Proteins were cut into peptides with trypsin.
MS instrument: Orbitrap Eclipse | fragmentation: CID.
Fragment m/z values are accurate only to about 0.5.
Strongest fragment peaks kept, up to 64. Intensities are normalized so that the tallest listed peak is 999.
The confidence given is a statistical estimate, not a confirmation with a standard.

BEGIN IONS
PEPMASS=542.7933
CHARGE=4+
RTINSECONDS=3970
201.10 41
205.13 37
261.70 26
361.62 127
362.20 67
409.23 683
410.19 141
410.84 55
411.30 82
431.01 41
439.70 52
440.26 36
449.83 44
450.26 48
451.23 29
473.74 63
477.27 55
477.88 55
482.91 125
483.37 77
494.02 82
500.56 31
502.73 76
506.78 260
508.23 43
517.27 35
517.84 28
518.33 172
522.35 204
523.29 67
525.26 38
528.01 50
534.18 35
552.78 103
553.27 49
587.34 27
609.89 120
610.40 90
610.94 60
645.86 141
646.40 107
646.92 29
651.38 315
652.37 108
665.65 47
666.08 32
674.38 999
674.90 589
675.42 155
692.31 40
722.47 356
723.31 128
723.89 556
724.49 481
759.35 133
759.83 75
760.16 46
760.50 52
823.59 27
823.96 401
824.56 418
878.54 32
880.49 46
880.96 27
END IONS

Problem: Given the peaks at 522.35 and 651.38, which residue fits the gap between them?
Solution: Spacing 129.03 -> glutamate (E), residue mass 129.04.

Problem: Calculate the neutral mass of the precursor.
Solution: Computed: 2167.144 Da. Method: (m/z − 1.00728) × 4.

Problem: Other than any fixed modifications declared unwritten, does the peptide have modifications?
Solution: The answer is yes: a TMTpro tag on the N-terminus.

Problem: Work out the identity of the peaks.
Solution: y3 (409.23), y3 iso1 (410.19), y4 (522.35), y4 iso1 (523.29), b8^2+ (552.78), b9^2+ (645.86), y5 (651.38), y5 iso1 (652.37), b10^2+ (674.38), y6 (722.47), y6 iso1 (723.31), b11^2+ (723.89), b12^2+ or b4-17 (759.35), b13^2+ (823.96), y8 (878.54), b14^2+ (880.49)

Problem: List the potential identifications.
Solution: {"[TMTpro]-ARDEVASAWGVAELPHR": "99%"}